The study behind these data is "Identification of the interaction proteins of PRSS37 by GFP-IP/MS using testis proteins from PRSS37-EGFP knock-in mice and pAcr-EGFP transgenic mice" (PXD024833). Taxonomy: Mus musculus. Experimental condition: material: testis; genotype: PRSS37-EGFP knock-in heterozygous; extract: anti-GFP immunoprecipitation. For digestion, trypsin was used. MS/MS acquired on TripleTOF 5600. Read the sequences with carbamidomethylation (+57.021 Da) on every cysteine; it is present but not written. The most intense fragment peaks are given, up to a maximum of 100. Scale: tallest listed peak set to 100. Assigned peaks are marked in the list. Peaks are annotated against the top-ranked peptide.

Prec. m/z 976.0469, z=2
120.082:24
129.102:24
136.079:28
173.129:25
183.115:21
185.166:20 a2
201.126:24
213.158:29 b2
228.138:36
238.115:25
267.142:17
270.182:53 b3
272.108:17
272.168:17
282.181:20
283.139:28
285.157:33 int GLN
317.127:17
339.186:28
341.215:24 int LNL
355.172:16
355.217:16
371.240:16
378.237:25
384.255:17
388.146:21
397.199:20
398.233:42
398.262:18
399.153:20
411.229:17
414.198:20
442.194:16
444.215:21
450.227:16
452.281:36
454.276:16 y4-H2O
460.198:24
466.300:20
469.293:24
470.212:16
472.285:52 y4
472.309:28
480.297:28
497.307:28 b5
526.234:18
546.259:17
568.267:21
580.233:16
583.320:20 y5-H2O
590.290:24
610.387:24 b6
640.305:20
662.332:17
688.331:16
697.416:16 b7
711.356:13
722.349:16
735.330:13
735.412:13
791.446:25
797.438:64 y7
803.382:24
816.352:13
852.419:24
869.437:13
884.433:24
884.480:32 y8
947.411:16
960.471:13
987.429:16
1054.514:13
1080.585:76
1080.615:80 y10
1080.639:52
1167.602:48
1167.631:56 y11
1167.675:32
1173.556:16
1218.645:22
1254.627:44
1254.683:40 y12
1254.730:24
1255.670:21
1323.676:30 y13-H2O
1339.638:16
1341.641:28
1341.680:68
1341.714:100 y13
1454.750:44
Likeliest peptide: LVGLNLSSSPVSPVESPLR
Probability correct: 99%
PTMs: none | Theoretical neutral mass: 1950.0786 Da | Precursor mass error: +0.3 ppm | Explained intensity: 30% | Taxon: Mus musculus | Neutral mass: 1950.079 Da | Order taken from the database: L1-V2, L4-N5, P10-V11, P13-E15, S16-R19